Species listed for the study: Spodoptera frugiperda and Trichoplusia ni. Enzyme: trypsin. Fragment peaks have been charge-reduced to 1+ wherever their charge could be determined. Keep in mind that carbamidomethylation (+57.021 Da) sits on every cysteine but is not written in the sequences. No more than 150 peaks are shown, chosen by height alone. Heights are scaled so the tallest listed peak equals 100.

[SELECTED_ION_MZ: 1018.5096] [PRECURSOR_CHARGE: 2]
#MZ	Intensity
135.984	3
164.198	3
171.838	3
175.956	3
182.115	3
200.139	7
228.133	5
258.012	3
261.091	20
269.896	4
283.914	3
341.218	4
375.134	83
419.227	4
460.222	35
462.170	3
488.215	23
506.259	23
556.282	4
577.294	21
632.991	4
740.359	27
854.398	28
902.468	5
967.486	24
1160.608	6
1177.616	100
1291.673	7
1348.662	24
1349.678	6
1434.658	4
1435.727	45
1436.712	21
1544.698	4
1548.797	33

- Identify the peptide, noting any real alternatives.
  MENILSGNPLLNYASSGQK, probability 99%

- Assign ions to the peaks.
  419.23: y4, 506.26: y5, 577.29: y6, 740.36: y7, 854.40: y8, 967.49: y9, 1177.62: y11, 1291.67: y12, 1348.66: y13, 1435.73: y14, 1548.80: y15, 261.09: b2, 375.13: b3, 488.22: b4, 1160.61: y11-NH3, 460.22: a4, 200.14: internal NI-CO, 228.13: internal NI, 341.22: internal NIL

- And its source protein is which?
  Protein CWC15 homolog (LOC113501460, A0A7E5WCG1, Trichoplusia ni), residues 150 to 168.

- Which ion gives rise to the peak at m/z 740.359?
  The identity of the m/z 740.359 peak is y7: the last 7 residues (YASSGQK), charge 1+.

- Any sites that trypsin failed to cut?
  There are none.